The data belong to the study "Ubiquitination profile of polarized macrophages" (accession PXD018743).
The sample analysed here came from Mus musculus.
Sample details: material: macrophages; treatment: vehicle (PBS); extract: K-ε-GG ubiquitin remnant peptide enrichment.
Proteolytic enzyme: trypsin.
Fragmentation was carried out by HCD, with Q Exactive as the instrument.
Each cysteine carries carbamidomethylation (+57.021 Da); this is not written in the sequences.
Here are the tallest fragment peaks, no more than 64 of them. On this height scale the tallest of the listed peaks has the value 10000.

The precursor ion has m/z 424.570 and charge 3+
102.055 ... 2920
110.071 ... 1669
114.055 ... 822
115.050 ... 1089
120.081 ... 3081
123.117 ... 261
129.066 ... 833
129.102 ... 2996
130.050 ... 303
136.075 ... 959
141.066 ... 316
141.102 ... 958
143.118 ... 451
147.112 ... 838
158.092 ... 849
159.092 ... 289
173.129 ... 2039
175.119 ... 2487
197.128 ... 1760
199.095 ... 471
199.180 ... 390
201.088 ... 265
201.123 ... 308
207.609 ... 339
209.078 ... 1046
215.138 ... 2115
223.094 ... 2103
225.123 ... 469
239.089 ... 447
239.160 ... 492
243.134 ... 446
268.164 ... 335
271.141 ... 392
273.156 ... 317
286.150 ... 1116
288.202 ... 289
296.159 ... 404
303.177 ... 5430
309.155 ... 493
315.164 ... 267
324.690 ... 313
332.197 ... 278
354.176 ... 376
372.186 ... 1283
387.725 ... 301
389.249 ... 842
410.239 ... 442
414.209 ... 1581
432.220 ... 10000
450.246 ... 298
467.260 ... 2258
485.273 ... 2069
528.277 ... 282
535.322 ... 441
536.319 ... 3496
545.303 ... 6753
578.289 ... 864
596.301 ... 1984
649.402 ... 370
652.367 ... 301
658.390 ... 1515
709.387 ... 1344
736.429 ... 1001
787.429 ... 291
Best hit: ELK(gg)ELLEQR
Est. probability: 0.99
Competing matches: none
Formula: C54H94N16O19
Monoisotopic mass: 1270.6881 Da
Bonds covered: 7 of 8
Protein match: Dedicator of cytokinesis protein 2 (Dock2, Q8C3J5)
Stretches of unproven order: E1-L2
Labelled peaks:
* 102.055 = a1
* 158.092 = y1-NH3
* 175.119 = y1
* 207.609 = y3-H2O^2
* 215.138 = a2
* 225.123 = b2-H2O
* 243.134 = b2
* 273.156 = y4^2
* 286.150 = y2-NH3
* 303.177 = y2
* 354.176 = int. K(gg)E-H2O
* 372.186 = int. K(gg)E
* 414.209 = y3-H2O
* 432.220 = y3
* 467.260 = b3-H2O
* 485.273 = b3
* 528.277 = y4-NH3
* 545.303 = y4
* 596.301 = b4-H2O
* 658.390 = y5
* 709.387 = b5-H2O
* 787.429 = y6